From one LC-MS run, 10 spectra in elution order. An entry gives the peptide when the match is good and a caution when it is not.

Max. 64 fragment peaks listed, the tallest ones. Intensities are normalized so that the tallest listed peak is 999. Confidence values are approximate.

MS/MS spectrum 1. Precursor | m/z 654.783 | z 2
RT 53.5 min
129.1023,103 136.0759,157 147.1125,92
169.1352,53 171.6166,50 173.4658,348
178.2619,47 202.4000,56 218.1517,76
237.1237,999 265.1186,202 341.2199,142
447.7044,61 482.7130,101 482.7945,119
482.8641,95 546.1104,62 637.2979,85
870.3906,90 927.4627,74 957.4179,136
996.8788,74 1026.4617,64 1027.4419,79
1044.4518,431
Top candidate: TYSSTS[Formyl]SFSDAK
ID confidence: less likely, 10%
Close rivals: TYSSTSS[Formyl]FSDAK, less likely, 10%; TYSSTSSFS[Formyl]DAK, less likely, 10%
The site of the modification is ambiguous.
What each peak is (top candidate): 129.1023 is y1-H2O; 136.0759 is immonium Y; 147.1125 is y1; 218.1517 is y2; 237.1237 is a2; 265.1186 is b2; 870.3906 is y8; 957.4179 is y9; 1027.4419 is y10-NH3; 1044.4518 is y10

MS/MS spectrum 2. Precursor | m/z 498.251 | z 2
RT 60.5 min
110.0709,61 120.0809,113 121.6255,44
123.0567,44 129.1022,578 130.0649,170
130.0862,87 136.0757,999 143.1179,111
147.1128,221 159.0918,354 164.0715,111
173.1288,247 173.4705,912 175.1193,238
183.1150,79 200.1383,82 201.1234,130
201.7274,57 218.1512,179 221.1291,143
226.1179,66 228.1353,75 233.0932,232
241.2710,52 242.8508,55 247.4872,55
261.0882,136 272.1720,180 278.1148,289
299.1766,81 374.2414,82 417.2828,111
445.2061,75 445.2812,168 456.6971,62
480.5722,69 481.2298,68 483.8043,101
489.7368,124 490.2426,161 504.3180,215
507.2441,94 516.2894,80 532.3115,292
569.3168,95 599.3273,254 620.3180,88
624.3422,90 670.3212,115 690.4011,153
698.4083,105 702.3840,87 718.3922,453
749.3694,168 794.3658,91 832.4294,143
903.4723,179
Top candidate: YNWSAK[Formyl]AK
ID confidence: more likely than not, 65%
Close rivals: YNWS[Formyl]AKAK, less likely, 25%
The site of the modification is ambiguous.
Species: Homo sapiens
What each peak is (top candidate): 129.1022 is y1-H2O; 130.0862 is y1-NH3; 136.0757 is immonium Y; 147.1128 is y1; 159.0918 is immonium W; 200.1383 is y2-H2O; 201.1234 is y2-NH3; 218.1512 is y2; 261.0882 is b2-NH3; 278.1148 is b2; 374.2414 is y3; 445.2812 is y4; 489.7368 is parent-NH3^2; 532.3115 is y5; 718.3922 is y6; 832.4294 is y7

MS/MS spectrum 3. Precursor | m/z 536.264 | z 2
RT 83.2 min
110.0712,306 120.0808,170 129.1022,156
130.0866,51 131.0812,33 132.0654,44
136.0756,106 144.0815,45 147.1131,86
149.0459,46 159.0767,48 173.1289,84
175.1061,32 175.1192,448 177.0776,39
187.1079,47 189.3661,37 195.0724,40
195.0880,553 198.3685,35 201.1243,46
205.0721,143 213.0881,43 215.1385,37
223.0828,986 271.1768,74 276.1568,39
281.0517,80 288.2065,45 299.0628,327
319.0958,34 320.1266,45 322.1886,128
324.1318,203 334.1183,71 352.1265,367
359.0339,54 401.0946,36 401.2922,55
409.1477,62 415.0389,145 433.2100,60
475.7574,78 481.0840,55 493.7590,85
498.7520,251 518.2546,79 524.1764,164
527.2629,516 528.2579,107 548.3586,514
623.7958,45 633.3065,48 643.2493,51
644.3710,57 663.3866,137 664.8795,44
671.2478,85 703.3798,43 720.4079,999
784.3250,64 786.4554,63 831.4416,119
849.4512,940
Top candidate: [Formyl]-GHEGDFLIR
ID confidence: highly likely, 90%
PTMs: formylation on the N-terminus; Backbone bonds with an ion: 8 of 8; Species: Homo sapiens
What each peak is: 110.0712 is immonium H; 120.0808 is immonium F; 175.1192 is y1; 195.0880 is a2; 205.0721 is b2-H2O; 223.0828 is b2; 271.1768 is y2-NH3; 288.2065 is y2; 320.1266 is internal GDF; 324.1318 is a3; 334.1183 is b3-H2O; 352.1265 is b3; 401.2922 is y3; 409.1477 is b4; 433.2100 is internal GDFL; 493.7590 is y8^2; 524.1764 is b5; 527.2629 is parent-H2O^2; 548.3586 is y4; 643.2493 is a6; 663.3866 is y5; 671.2478 is b6; 703.3798 is y6-NH3; 720.4079 is y6; 784.3250 is b7; 831.4416 is y7-H2O; 849.4512 is y7

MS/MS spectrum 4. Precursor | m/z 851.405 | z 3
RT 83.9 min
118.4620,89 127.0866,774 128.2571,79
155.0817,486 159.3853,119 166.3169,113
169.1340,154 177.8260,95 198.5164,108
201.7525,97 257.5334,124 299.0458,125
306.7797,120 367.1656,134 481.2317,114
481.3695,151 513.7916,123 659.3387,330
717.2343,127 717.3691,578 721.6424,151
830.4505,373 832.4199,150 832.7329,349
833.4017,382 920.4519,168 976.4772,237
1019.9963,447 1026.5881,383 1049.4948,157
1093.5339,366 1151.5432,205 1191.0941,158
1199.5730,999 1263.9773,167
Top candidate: GPPDFSSD[Dehydrated]EEREPTPVLGSGAAAAGR
ID confidence: less likely, 15%
Close rivals: GPPDFSSDEEREPT[Dehydrated]PVLGSGAAAAGR, less likely, 10%; GPPDFSS[Dehydrated]DEEREPTPVLGSGAAAAGR, less likely, 5%
The site of the modification is ambiguous.
What each peak is (top candidate): 127.0866 is a2; 155.0817 is b2; 367.1656 is b4; 513.7916 is y12^2; 717.3691 is y9; 830.4505 is y10; 976.4772 is y20^2; 1019.9963 is y21^2; 1026.5881 is y12; 1093.5339 is y22^2; 1199.5730 is y24^2

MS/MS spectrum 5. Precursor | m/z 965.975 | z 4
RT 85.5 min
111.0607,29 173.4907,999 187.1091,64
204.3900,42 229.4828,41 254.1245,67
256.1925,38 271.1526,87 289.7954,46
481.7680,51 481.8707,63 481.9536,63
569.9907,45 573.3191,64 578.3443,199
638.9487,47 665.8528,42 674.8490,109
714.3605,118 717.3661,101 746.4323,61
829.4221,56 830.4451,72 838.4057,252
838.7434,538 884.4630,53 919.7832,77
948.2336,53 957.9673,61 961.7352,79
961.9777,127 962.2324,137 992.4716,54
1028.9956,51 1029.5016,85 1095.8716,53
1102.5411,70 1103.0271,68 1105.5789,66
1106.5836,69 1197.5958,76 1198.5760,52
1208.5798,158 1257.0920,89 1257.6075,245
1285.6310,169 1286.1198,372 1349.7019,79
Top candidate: NRPPLPAGTNSK[Carboxymethyl]GPPDFSSDEEREPTPVLGSGAAAAGR
ID confidence: about even, 40%
What each peak is: 254.1245 is b2-NH3; 271.1526 is b2; 573.3191 is y7; 578.3443 is b5; 665.8528 is b13-H2O^2; 674.8490 is b13^2; 717.3661 is y9; 746.4323 is b7; 829.4221 is b16^2; 830.4451 is y10; 838.4057 is y25^3; 838.7434 is y25^3 isotope; 884.4630 is y18^2; 961.7352 is parent-NH3^4; 961.9777 is parent-NH3^4 isotope; 962.2324 is parent-NH3^4 2nd isotope; 1028.9956 is y21^2; 1029.5016 is y21^2 isotope; 1102.5411 is y22^2; 1103.0271 is b21-H2O^2; 1105.5789 is b11; 1106.5836 is b11 isotope; 1197.5958 is y36^3; 1208.5798 is y24^2; 1257.0920 is y25^2; 1285.6310 is y26^2

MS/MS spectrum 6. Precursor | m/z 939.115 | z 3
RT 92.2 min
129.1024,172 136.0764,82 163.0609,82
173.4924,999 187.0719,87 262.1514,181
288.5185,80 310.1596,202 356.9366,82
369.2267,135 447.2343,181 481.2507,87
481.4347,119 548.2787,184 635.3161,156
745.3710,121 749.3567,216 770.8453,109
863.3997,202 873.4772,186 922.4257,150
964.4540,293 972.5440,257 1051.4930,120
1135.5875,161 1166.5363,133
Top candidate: KVSGFK[Biotin]VYSLGEENSTNNSTGQSR
ID confidence: about even, 40%
What each peak is: 136.0764 is immonium Y; 187.0719 is internal GE; 262.1514 is y2; 447.2343 is y4; 548.2787 is y5; 635.3161 is y6; 749.3567 is y7; 863.3997 is y8; 873.4772 is b6; 922.4257 is y17^2; 964.4540 is y9; 972.5440 is b7; 1051.4930 is y10; 1135.5875 is b8

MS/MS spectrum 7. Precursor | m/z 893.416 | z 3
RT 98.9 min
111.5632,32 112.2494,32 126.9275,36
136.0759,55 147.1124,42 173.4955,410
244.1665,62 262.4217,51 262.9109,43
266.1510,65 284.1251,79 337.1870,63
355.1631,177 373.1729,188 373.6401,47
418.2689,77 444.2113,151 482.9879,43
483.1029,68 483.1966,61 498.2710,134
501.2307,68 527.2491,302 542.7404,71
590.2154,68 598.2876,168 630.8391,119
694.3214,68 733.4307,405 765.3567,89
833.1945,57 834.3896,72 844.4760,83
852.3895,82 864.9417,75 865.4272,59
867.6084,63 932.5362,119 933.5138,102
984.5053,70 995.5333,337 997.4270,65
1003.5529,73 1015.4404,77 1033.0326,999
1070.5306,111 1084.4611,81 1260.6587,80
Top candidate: [Formyl]-VVHASGDASYSAGDSGDAAAQPAFTGIK
ID confidence: less likely, 20%
Close rivals: VVHAS[Formyl]GDASYSAGDSGDAAAQPAFTGIK, less likely, 10%
The site of the modification is ambiguous.
What each peak is (top candidate): 136.0759 is immonium Y; 147.1124 is y1; 418.2689 is y4; 542.7404 is b11-H2O^2; 694.3214 is b7; 733.4307 is y7; 765.3567 is b8; 834.3896 is b9-H2O; 844.4760 is y8-NH3; 852.3895 is b9; 932.5362 is y9; 997.4270 is b10-H2O; 1003.5529 is y10; 1015.4404 is b10; 1084.4611 is b11-H2O

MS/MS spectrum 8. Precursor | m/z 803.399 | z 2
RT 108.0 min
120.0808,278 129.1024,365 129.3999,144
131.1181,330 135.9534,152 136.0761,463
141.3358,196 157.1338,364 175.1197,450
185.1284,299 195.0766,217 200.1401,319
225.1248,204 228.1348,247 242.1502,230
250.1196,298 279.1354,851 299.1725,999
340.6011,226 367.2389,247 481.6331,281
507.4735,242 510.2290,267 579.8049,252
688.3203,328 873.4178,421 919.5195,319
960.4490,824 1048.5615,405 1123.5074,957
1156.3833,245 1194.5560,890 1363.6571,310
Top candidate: ALNLAYSSIYGS[Formyl]YR
ID confidence: more likely than not, 80%
What each peak is: 136.0761 is immonium Y; 157.1338 is a2; 175.1197 is y1; 185.1284 is b2; 200.1401 is internal LN-CO; 228.1348 is internal LN; 299.1725 is b3; 510.2290 is y4; 873.4178 is y7; 960.4490 is y8; 1123.5074 is y9; 1194.5560 is y10

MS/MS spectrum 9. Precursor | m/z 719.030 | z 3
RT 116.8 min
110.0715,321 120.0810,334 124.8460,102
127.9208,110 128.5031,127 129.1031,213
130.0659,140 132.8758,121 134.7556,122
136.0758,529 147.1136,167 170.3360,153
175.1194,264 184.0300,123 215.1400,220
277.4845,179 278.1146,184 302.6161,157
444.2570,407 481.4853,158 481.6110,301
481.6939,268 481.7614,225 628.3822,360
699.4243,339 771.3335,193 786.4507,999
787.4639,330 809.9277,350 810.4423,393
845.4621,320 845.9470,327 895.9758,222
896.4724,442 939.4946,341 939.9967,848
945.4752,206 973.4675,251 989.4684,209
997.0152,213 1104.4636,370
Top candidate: YNSTAGIGDLNQLSAAIPATR with a sodium ion in place of a proton (+21.982 Da) (unlocalised)
ID confidence: about even, 40%
What each peak is: 136.0758 is immonium Y; 175.1194 is y1; 278.1146 is b2; 444.2570 is y4; 628.3822 is y6; 699.4243 is y7; 786.4507 is y8; 809.9277 is y16^2; 845.4621 is y17^2; 895.9758 is y18^2; 896.4724 is y18^2 isotope; 939.4946 is y19^2

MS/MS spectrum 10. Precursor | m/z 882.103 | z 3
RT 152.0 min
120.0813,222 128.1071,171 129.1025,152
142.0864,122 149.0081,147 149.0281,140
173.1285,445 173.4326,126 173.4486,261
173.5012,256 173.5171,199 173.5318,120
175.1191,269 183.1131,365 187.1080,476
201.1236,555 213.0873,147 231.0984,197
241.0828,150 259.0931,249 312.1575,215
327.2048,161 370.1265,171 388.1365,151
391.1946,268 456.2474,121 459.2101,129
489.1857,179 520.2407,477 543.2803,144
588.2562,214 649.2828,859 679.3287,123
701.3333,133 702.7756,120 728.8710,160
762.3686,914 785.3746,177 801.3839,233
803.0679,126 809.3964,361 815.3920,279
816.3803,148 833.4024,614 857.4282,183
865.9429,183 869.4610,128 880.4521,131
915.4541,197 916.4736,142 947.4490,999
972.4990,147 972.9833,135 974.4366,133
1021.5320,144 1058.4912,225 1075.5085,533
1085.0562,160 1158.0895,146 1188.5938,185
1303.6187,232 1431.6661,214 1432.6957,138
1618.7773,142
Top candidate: VTEEEINVLK[Carboxymethyl]QDLQNALEESER
ID confidence: more likely than not, 75%
What each peak is: 173.1285 is a2; 175.1191 is y1; 183.1131 is b2-H2O; 201.1236 is b2; 213.0873 is internal TE-H2O; 231.0984 is internal TE; 241.0828 is internal EE-H2O; 259.0931 is internal EE; 312.1575 is b3-H2O; 327.2048 is internal INV; 370.1265 is internal EEE-H2O; 388.1365 is internal EEE; 391.1946 is y3; 456.2474 is internal EINV; 459.2101 is b4; 489.1857 is internal TEEE; 520.2407 is y4; 543.2803 is internal LK[Carboxymethyl]QD; 588.2562 is b5; 649.2828 is y5; 701.3333 is b6; 728.8710 is b12^2; 762.3686 is y6; 809.3964 is y13^2; 815.3920 is b7; 816.3803 is y7-NH3; 833.4024 is y7; 857.4282 is y14-NH3^2; 865.9429 is y14^2; 915.4541 is y15^2; 947.4490 is y8; 972.4990 is y16^2; 1058.4912 is y9-NH3; 1075.5085 is y9; 1085.0562 is y18-NH3^2; 1158.0895 is y19^2; 1188.5938 is y10; 1303.6187 is y11; 1431.6661 is y12

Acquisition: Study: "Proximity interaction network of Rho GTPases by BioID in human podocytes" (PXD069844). Sample source (organism): Homo sapiens. Recorded for this sample: material: immortalized podocytes, streptavidin pulldown; treatment: BioID bait Rac1; genotype: nucleotide-free mutant. The protease here was trypsin. Instrument for these spectra: Orbitrap Fusion.